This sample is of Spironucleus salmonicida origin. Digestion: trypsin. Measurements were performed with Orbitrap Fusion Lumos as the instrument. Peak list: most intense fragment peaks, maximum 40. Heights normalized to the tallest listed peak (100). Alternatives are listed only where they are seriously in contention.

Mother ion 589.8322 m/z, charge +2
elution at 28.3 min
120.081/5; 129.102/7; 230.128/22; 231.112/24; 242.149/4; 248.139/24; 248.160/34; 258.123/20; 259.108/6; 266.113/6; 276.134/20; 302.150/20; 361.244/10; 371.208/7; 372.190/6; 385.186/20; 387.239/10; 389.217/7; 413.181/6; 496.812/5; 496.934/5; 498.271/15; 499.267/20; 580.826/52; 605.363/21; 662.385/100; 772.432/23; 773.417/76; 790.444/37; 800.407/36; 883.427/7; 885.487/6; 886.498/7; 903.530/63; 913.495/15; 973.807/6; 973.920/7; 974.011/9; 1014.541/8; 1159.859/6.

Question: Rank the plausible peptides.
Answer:
1. QFIQGPFITK (very high, 99%)

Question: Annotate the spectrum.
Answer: 120.081 F immonium; 129.102 y1-H2O+; 242.149 internal IQ; 248.139 a2+; 248.160 y2+; 258.123 b2-H2O+; 259.108 b2-NH3+; 276.134 b2+; 302.150 internal GPF; 361.244 y3+; 371.208 b3-H2O+; 372.190 b3-NH3+; 389.217 b3+; 499.267 b4-H2O+; 580.826 precursor-H2O++; 605.363 y5+; 662.385 y6+; 772.432 y7-H2O+; 773.417 y7-NH3+; 790.444 y7+; 800.407 b7-H2O+; 886.498 y8-NH3+; 903.530 y8+; 913.495 b8-H2O+; 1014.541 b9-H2O+

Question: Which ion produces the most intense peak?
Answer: The identity of the m/z 662.385 peak is y6+: the last 6 residues (GPFITK), charge 1+.